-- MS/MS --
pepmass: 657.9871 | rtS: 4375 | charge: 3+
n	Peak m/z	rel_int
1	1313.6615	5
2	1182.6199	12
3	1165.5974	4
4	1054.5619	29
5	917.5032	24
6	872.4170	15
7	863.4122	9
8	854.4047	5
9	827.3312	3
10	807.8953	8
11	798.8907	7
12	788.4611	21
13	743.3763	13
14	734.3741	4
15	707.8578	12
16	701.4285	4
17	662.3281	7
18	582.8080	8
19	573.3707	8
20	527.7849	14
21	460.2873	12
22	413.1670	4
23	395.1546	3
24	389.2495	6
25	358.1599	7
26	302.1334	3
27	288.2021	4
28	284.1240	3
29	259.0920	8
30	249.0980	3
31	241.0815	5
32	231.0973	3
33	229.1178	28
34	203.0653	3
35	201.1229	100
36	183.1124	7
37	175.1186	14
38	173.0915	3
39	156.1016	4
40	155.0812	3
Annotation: 155.0812: int AT-H2O, 173.0915: int AT, 175.1186: y1+, 201.1229: a2+, 229.1178: b2+, 231.0973: int EE-CO, 241.0815: int EE-H2O, 259.0920: int EE, 284.1240: int EAT-H2O, 288.2021: y2+, 302.1334: int EAT, 358.1599: b3+, 389.2495: y3+, 460.2873: y4+, 527.7849: y9++, 573.3707: y5+, 582.8080: y10-H2O++, 701.4285: y6+, 707.8578: y12++, 734.3741: y13-H2O++, 743.3763: y13++, 788.4611: y7+, 798.8907: y14-H2O++, 807.8953: y14++, 863.4122: y15-H2O++, 872.4170: y15++, 917.5032: y8+, 1054.5619: y9+, 1165.5974: y10-NH3+, 1182.6199: y10+, 1313.6615: y11+
Best hit: DLEEATMQHESQIATLR [high]
PTMs: none
Formula: C81H134N24O31S
Calculated mass: 1970.9368 Da
Mass error: +1.4 ppm
Share of listed intensity explained: 91%
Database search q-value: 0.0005

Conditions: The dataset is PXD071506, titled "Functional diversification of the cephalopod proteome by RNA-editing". Organisms in this study: Homo sapiens and Doryteuthis pealeii. The proteins were cleaved with trypsin. Setup: Orbitrap Exploris 480, HCD.